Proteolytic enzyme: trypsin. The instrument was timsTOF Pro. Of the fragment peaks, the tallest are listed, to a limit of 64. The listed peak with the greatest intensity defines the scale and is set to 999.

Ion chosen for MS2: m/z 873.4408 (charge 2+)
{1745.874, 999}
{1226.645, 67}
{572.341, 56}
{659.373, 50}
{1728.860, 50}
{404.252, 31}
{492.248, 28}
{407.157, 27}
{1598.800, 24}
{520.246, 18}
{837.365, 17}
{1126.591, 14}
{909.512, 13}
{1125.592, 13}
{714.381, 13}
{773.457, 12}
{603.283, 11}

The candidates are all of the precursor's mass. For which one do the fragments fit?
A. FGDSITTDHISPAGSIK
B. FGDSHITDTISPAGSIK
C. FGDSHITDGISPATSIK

FGDSITTDHISPAGSIK, option A.

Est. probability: 0.99
What each peak is: 404.252 [y4+]; 572.341 [y6+]; 659.373 [y7+]; 909.512 [y9+]; 1125.592 [y11+]; 1226.645 [y12+]; 1598.800 [y16+]; 407.157 [b4+]; 520.246 [b5+]; 837.365 [b8+]; 603.283 [b6-H2O+]; 492.248 [a5+]; 1745.874 [precursor+]; 1126.591 [y11+ isotope]